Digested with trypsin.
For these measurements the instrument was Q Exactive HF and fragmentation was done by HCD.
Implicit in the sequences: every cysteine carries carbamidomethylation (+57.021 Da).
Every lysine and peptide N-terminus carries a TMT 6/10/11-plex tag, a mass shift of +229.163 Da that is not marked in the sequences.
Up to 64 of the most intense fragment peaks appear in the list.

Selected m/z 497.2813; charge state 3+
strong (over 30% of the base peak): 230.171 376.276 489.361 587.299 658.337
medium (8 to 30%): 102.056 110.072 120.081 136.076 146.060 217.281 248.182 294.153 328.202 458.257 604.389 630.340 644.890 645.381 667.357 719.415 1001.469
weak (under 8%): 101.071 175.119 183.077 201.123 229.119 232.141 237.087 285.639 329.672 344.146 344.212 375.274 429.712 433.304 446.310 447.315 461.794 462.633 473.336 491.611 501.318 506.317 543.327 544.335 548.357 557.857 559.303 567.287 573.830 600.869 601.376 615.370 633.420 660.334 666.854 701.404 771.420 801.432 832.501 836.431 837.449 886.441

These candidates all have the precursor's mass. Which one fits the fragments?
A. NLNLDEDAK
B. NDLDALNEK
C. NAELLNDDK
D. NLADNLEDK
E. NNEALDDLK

The answer is E.

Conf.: firm
Fragment ions: imm. E (102.056); int LD-28 (201.123); int LD (229.119); intact tag (230.171); int LDD (344.146); b1 (344.212); y1 (376.276); b2 (458.257); y2 (489.361); a3 (559.303); b3 (587.299); y3 (604.389); a4 (630.340); b4 (658.337); y4-18 (701.404); y4 (719.415); b5 (771.420); y5 (832.501); b6 (886.441); b7 (1001.469)